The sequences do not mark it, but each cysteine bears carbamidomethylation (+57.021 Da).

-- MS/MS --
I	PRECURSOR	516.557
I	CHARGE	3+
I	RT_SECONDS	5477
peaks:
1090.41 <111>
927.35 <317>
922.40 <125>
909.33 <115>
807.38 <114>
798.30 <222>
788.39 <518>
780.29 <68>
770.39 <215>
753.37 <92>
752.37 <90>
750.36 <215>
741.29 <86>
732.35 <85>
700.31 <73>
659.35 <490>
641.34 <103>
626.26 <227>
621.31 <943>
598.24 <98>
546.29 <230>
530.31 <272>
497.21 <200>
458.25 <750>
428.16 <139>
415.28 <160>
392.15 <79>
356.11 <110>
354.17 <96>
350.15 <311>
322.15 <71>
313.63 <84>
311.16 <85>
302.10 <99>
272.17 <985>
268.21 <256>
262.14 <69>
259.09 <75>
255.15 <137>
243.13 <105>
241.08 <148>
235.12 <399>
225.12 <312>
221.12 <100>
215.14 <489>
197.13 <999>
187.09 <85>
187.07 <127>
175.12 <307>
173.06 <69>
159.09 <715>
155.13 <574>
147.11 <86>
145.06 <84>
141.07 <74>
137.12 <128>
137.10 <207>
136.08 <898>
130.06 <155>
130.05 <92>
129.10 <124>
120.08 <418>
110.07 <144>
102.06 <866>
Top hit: PHDFEN[Deamidated]GEYWPR [confident]
Modified residues: deamidation on N6; Chemical formula: C71H90N18O22; Calculated mass: 1546.6477 Da; Intensity explained: 59%; Bonds covered: 10 of 11; Protein: Complement factor B (CFB, P00751); Position in protein: 106-117; Taxon: Homo sapiens; Stretches of unproven order: P1-H2
Ion assignments:
272.17 y(2)
621.31 y(4)
136.08 Y immonium
102.06 E immonium
458.25 y(3)
159.09 W immonium
120.08 F immonium
235.12 b(2)
927.35 b(8)
350.15 b(3)
175.12 y(1)
626.26 b(5)
798.30 b(7)
750.36 y(5)
497.21 b(4)
110.07 H immonium
255.15 y(2)-NH3
187.07 int. GE
922.40 y(7)
909.33 b(8)-H2O
807.38 y(6)
1090.41 b(9)
221.12 y(3)-NH3^2
302.10 int. EN[Deamidated]G
741.29 b(6)
732.35 y(5)-H2O
311.16 y(4)^2
145.06 int. N[Deamidated]G-CO
313.63 b(5)^2
392.15 int. DFE
322.15 a(3)
173.06 int. N[Deamidated]G
780.29 b(7)-H2O

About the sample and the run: The sample was taken from Homo sapiens. Cleaved with trypsin. Fragmentation technique: HCD.